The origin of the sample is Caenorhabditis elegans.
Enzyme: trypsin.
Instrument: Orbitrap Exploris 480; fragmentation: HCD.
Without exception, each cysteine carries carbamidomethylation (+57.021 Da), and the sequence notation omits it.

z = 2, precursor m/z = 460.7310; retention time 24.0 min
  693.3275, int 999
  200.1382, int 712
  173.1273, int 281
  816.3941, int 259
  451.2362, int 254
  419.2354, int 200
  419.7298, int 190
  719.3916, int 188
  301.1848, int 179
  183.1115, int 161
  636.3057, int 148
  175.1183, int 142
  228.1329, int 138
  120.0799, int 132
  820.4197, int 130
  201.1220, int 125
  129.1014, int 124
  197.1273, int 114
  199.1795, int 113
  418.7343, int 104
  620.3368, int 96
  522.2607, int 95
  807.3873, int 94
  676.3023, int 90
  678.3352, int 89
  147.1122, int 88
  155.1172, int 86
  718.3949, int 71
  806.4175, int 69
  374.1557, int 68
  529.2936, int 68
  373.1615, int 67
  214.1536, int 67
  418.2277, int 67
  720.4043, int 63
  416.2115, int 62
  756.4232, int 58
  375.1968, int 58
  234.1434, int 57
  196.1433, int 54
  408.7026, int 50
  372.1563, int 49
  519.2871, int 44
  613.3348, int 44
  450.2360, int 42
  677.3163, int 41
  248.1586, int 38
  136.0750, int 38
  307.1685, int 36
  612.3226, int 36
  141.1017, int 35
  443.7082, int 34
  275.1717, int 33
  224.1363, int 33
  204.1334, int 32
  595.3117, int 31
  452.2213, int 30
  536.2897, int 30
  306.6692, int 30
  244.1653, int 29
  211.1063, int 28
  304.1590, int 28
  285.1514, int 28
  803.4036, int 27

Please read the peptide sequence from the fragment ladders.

Neutral precursor mass: 919.447 Da, from m/z 460.7310 at charge 2+.

y-ion ladder, read starting at the C-terminus, from H2O plus a proton (19.018):
y1 175.1183: +156.1005 = R
y2 304.1590: +129.0407 = E
y3 375.1968: +71.0378 = A
y4 522.2607: +147.0639 = F
y5 636.3057: +114.0450 = N
y6 693.3275: +57.0218 = G
y7 806.4175: +113.0900 = L/I
Gap from the last y ion to MH+: 114.04 = N

The b ions, taken from the N-terminus, build up from a proton (1.007):
b2 228.1329: +227.1256 = a gap consistent with A + R, or L/I + N, or Q + V
b3 285.1514: +57.0185 = G

Calculated mass 919.451 Da; matched peptide NLGNFAER. These steps cannot tell L from I.

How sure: confident
Peak annotations:
120.0799: imm(F)
175.1183: y1
200.1382: a2
211.1063: b2-NH3
228.1329: b2
285.1514: b3
304.1590: y2
375.1968: y3
452.2213: p-NH3^2
522.2607: y4
636.3057: y5
676.3023: y6-NH3
693.3275: y6
806.4175: y7